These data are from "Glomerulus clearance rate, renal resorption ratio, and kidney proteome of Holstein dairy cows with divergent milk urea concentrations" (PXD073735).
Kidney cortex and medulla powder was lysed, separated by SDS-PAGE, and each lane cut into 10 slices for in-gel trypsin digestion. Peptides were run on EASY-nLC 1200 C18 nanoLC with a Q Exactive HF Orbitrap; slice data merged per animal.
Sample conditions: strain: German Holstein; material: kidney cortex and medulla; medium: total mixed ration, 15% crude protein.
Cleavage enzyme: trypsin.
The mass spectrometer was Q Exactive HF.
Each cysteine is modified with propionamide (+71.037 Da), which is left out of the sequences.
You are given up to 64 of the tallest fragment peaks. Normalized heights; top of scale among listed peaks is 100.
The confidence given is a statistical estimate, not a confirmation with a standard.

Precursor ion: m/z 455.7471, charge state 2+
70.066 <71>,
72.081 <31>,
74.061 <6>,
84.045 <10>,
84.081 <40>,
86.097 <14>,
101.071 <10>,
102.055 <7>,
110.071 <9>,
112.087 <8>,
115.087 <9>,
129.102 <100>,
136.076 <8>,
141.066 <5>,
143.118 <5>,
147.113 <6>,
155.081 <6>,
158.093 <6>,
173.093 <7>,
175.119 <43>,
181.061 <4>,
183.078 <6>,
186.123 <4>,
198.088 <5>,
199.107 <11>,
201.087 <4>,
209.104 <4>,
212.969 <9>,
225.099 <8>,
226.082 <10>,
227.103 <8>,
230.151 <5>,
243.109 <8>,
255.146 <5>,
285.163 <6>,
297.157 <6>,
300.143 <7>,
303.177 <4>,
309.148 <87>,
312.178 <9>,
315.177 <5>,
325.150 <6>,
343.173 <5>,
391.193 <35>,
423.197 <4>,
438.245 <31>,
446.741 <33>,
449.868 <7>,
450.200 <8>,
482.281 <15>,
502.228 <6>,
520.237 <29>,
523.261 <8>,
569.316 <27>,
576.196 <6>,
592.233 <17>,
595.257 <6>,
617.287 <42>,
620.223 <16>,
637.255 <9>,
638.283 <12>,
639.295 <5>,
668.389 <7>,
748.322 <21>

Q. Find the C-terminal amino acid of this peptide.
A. R, that is, arginine.

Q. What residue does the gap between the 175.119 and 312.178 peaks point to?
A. A difference of 137.059 is observed; it matches histidine (H), residue mass 137.059.

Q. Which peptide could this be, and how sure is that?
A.
1. QNVSGLHR	99%

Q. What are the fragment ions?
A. Imm-V = 72.081, Imm-Q-NH3 = 84.045, Imm-L/I = 86.097, a1 = 101.071, Imm-H = 110.071, Imm-R-NH3 = 112.087, y1-NH3 = 158.093, y1 = 175.119, b2-H2O = 225.099, b2-NH3 = 226.082, b2 = 243.109, y5++ = 285.163, y2 = 312.178, b3-NH3 = 325.150, precursor-H2O++ = 446.741, y4 = 482.281, y5 = 569.316, y6 = 668.389

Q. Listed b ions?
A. b2.